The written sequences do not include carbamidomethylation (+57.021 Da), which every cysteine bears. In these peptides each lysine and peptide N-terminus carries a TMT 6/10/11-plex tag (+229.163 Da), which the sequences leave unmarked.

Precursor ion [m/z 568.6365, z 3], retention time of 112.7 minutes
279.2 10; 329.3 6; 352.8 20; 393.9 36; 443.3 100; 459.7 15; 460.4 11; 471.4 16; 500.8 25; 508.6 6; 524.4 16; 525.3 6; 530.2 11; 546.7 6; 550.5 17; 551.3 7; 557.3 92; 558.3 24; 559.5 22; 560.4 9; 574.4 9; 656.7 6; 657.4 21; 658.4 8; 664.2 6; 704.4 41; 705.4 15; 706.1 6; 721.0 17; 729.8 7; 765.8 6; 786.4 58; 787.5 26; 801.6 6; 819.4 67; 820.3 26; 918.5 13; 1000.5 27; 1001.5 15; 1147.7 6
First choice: AAVWEVDFPDVAR (secure)
PTMs: only the fixed ones
Theoretical neutral mass: 1702.8882 Da
Precursor error: -0.3 ppm
Explained intensity: 85%
Backbone bonds with an ion: 7 of 12
From protein: tRNA wybutosine-synthesizing protein 4 (LCMT2, O60294)
Protein positions: 108-120
Species: Homo sapiens
Measured neutral mass: 1702.888 Da
Labelled peaks: [(557.3, "y5"), (279.2, "y5(2+)"), (704.4, "y6 +F"), (352.8, "y6(2+)"), (819.4, "y7 +D"), (918.5, "y8 +V"), (459.7, "y8(2+)"), (524.4, "y9(2+) +E"), (471.4, "b3 +AAV"), (657.4, "b4 +W"), (329.3, "b4(2+)"), (786.4, "b5 +E"), (393.9, "b5(2+)"), (1000.5, "b7 +VD"), (500.8, "b7(2+)"), (1147.7, "b8 +F"), (574.4, "b8(2+)"), (729.8, "b11(2+) +PDV"), (721.0, "b11-H2O(2+)"), (443.3, "a3 or b6(2+)"), (558.3, "y5+i"), (658.4, "b4+i"), (705.4, "y6+i"), (787.5, "b5+i"), (820.3, "y7+i"), (1001.5, "b7+i")]

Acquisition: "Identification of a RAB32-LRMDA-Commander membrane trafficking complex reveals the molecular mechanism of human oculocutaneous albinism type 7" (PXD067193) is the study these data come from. Organism of origin: Homo sapiens. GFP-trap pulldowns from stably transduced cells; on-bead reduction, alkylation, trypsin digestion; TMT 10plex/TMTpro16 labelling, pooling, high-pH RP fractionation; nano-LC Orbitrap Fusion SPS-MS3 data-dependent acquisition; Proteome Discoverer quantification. The proteins underwent trypsin digestion. Note that fragmentation was by CID. The fragment scans are low resolution (about ±0.5 m/z).